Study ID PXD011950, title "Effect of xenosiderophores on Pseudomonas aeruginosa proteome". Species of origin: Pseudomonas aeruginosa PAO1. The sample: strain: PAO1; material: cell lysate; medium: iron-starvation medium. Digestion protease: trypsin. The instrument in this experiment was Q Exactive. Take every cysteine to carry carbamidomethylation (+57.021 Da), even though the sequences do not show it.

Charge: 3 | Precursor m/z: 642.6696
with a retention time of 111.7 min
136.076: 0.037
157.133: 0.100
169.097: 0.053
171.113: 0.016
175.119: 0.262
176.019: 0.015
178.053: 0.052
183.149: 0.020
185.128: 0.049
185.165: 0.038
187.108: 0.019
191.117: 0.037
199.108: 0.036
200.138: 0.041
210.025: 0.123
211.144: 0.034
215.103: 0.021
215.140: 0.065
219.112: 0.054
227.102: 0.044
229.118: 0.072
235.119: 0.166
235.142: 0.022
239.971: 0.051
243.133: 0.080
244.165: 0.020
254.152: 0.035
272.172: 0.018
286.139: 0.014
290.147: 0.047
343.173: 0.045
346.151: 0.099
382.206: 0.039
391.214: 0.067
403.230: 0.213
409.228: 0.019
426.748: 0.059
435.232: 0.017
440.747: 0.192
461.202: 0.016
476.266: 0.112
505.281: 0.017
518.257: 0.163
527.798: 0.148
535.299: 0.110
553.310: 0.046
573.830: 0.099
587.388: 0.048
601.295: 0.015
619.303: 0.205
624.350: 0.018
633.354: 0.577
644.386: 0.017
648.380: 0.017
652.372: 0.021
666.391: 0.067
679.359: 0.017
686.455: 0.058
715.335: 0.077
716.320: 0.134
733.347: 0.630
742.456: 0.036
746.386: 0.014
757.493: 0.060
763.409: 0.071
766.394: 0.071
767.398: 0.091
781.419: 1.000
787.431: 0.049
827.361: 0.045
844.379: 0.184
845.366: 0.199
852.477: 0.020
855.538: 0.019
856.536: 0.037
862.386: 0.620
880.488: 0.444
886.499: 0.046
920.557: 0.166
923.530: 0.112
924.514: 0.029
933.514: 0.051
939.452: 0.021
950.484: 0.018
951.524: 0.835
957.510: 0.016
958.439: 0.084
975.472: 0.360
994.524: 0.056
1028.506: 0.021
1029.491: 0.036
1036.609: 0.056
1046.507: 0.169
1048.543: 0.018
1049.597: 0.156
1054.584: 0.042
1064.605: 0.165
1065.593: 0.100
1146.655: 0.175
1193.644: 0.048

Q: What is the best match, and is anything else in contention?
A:
  EGRPIIDVALENTDLDR | 0.99

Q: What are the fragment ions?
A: b7 781.42, b9 951.52, y6 733.35, y7 862.39, b8 880.49, y8 975.47, y1 175.12, y3 403.23, y5 619.30, y7-NH3 845.37, b8^2 440.75, y7-H2O 844.38, y9 1046.51, b10 1064.61, y4 518.26, y6-NH3 716.32, b9^2 476.27, a9 923.53, b5-H2O 535.30, int(AL-CO) 157.13, y8-NH3 958.44, int(LE) 243.13, y6-H2O 715.34, int(ID) 229.12, b7-H2O 763.41, b7^2 391.21, b6 666.39, int(LE-CO) 215.14, a10 1036.61, b9-H2O 933.51, int(AL) 185.13, b11 1193.64, y2 290.15, b5 553.31, b3 343.17, b7-H2O^2 382.21, y9-NH3 1029.49, int(PI) 211.14, int(DV) 215.10, y9-H2O 1028.51, int(PI-CO) 183.15, int(DV-CO) 187.11, b6-H2O 648.38, int(VA) 171.11, y5-H2O 601.30, int(DVA) 286.14

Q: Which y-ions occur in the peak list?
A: y1, y2, y3, y4, y5, y6, y7, y8 and y9.

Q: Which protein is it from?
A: Fumarate hydratase class II 2 (fumC2, Q51404), residues 425 to 441.

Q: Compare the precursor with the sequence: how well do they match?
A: The mass error is +0.8 ppm, as the calculated m/z is 642.6691.